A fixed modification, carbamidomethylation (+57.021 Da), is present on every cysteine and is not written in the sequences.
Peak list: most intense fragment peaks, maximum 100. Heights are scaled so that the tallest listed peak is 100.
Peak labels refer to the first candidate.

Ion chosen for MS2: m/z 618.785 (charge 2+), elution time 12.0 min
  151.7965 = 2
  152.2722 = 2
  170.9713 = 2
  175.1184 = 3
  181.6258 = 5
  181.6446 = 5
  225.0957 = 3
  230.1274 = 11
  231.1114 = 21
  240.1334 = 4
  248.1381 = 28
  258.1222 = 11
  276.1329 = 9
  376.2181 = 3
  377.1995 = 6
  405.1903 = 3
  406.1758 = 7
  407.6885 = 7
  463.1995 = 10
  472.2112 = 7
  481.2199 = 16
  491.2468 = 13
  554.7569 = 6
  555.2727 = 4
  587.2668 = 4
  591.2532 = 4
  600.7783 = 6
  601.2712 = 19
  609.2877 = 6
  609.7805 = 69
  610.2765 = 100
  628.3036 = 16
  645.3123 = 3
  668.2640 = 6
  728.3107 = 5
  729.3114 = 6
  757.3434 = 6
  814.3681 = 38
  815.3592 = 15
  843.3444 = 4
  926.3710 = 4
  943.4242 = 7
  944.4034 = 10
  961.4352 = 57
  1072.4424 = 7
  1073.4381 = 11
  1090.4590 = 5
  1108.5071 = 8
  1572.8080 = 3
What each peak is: 377.20 (y3), 491.25 (y4), 628.30 (y5), 757.34 (y6), 814.37 (y7), 407.69 (y7++), 1108.51 (y9), 554.76 (y9++), 276.13 (b2), 1090.46 (b9), 258.12 (b2-H2O), 405.19 (b3-H2O), 406.18 (b3-NH3), 463.20 (b4-NH3), 591.25 (b5-H2O), 728.31 (b6-H2O), 843.34 (b7-NH3), 472.21 (b8-H2O++), 1072.44 (b9-H2O), 1073.44 (b9-NH3), 248.14 (a2), 609.78 (precursor-H2O++), 610.28 (precursor-NH3++)
Top candidate: QFFGEHNTEK - 99%
Mods: none | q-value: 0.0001 | Protein match: Serine/threonine-protein kinase TOR2 (TOR2, P32600) | Protein's organism: Saccharomyces cerevisiae | Order taken from the database: T8-E9

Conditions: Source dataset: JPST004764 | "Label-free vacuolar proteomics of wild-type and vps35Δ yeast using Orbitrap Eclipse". Organism(s): Saccharomyces cerevisiae. The sample: strain: BY4741; material: isolated vacuoles; genotype: vps35 deletion; time: stationary phase. The proteins were cleaved with trypsin. For these measurements the instrument was Orbitrap Eclipse and fragmentation was done by HCD.